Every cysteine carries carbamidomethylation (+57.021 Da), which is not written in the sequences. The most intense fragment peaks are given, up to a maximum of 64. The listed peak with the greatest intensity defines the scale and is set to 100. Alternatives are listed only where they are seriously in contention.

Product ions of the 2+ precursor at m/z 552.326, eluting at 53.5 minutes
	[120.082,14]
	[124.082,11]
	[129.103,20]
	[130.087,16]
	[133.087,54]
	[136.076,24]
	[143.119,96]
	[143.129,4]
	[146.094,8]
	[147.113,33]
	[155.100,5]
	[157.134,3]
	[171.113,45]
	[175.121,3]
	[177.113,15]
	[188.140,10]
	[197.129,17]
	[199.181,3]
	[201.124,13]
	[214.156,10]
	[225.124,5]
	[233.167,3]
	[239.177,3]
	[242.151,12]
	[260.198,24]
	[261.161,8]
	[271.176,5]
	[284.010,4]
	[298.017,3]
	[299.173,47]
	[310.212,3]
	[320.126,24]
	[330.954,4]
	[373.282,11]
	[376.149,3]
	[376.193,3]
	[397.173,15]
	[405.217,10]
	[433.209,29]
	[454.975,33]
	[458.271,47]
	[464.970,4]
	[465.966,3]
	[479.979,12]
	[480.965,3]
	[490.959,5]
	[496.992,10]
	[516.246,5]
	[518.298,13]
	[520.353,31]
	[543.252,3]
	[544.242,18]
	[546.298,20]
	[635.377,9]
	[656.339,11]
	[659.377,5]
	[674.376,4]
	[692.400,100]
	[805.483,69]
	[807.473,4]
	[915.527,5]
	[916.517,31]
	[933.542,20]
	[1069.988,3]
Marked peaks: y1 at 147.113; y2 at 260.198; y3 at 373.282; y4 at 520.353; y5 at 635.377; y6 at 692.400; y7 at 805.483; y8 at 933.542; b2 at 171.113; b3 at 299.173; y1-H2O at 129.103; y1-NH3 at 130.087; y8-H2O at 915.527; y8-NH3 at 916.517; y8-H2O(2+) at 458.271; a2 at 143.119; a3 at 271.176; int LQ-CO at 214.156; int FL-CO at 233.167; int LQ at 242.151; int FL at 261.161; int GDF at 320.126; int LGDF at 433.209; imm. F at 120.082
Candidates, best first: {"GLQLGDFLIK": "99%"}
Modified residues: none; Calculated mass: 1102.6386 Da; Explained intensity: 65%; Source protein: Histidine--tRNA ligase, mitochondrial (HARS2, P49590); Location: 202-211; Species: Homo sapiens; Precursor neutral mass: 1102.637 Da; Residues the ladder does not order: G1-L2

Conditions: Taxon: Homo sapiens. Fragmentation was done with HCD.